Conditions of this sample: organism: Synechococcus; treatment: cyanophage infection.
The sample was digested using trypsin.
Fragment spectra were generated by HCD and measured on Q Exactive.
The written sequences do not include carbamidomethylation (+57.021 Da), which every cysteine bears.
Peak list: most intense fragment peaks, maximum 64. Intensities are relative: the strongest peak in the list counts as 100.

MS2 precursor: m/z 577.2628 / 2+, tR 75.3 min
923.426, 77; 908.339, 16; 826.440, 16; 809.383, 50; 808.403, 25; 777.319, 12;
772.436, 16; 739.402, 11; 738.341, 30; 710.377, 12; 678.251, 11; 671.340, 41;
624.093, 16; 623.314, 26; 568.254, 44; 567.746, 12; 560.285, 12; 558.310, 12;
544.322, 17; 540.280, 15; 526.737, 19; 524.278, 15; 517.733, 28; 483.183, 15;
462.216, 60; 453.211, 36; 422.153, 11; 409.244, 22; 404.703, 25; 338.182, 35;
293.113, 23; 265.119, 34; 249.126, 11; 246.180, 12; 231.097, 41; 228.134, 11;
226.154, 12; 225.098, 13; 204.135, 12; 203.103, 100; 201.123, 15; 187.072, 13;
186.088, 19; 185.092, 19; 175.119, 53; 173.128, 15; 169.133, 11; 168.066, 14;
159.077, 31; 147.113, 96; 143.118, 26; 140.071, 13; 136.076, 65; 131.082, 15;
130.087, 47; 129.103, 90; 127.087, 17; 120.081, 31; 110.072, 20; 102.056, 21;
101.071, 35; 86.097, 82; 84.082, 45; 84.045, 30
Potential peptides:
- TEN[Deamidated]HFDYVK, probability 99%
Chemical formula: C52H72N12O18; Calculated monoisotopic mass: 1152.5088 Da; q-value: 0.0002; Stretches of unproven order: F5-D6
Matched peaks: 203.103 -> a2; 147.113 -> y1; 129.103 -> y1-H2O; 923.426 -> y7; 136.076 -> imm. Y; 462.216 -> y7^2; 130.087 -> y1-NH3; 84.082 -> imm. K-NH3; 568.254 -> precursor-H2O^2; 671.340 -> y5; 231.097 -> b2; 453.211 -> y7-H2O^2; 120.081 -> imm. F; 84.045 -> imm. E-H2O; 517.733 -> y8-H2O^2; 404.703 -> y6^2; 808.403 -> y6; 409.244 -> y3; 102.056 -> imm. E; 110.072 -> imm. H; 526.737 -> y8^2; 908.339 -> b7; 483.183 -> b4; 246.180 -> y2